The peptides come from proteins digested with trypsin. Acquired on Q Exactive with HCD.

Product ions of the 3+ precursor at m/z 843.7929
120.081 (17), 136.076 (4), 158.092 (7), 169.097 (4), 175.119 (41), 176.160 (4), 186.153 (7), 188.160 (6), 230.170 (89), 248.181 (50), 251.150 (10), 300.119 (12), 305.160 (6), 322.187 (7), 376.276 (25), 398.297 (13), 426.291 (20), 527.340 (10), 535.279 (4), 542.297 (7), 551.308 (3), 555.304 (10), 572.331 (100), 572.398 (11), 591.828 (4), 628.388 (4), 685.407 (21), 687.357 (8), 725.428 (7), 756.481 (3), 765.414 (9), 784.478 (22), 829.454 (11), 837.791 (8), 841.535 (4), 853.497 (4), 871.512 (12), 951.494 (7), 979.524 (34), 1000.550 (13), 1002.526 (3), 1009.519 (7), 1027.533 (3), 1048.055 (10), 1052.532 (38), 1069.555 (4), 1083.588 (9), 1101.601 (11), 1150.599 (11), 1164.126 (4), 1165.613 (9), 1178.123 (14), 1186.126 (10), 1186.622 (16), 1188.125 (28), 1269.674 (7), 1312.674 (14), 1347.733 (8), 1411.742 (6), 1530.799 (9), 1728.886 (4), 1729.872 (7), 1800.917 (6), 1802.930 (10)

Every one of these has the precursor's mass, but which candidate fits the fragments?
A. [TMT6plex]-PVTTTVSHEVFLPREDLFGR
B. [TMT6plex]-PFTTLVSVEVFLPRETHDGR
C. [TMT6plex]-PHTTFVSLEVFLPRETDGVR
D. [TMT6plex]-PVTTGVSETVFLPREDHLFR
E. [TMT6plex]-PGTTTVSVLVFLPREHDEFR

D, [TMT6plex]-PVTTGVSETVFLPREDHLFR.

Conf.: 0.99
Fragment annotation:
120.081 imm. F
158.092 y1-NH3
175.119 y1
230.170 tag ion
251.150 int. HL
305.160 y2-NH3
322.187 y2
398.297 a2
426.291 b2
527.340 b3
535.279 y8++
555.304 y4-NH3
572.331 y4
591.828 y9++
628.388 b4
685.407 b5
687.357 y5
756.481 a6
765.414 y12++
784.478 b6
837.791 precursor-H2O+++
853.497 b7-H2O
871.512 b7
951.494 y16++
979.524 b16++
1000.550 b8
1048.055 b17++
1069.555 y8
1083.588 b9-H2O
1101.601 b9
1165.613 y9-NH3
1178.123 b19++
1312.674 y10-NH3
1347.733 b11
1411.742 y11-NH3
1728.886 y14-NH3